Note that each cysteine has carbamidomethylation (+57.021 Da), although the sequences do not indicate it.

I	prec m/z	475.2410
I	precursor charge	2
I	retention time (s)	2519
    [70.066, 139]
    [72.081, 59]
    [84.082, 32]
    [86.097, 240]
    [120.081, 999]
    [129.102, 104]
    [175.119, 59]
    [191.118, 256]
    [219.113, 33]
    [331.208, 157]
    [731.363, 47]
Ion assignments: {"175.119": "y1 +R", "331.208": "y3 +GV", "731.363": "y7", "219.113": "b2 +FA", "191.118": "a2", "72.081": "immonium V", "86.097": "immonium L/I", "120.081": "immonium F"}
Best match: FAGDLDGVR - 0.90
Mods: none
Calculated monoisotopic mass: 948.4665 Da
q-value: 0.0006
Measured neutral mass: 948.467 Da
Stretches of unproven order: F1-A2, G3-D6, G7-V8

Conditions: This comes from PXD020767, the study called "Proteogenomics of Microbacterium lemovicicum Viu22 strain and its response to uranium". Taxon: Microbacterium sp. LEw-1055. Sample conditions: strain: Viu22. The peptides result from digestion with trypsin. The experiment used Q Exactive HF as its mass spectrometer.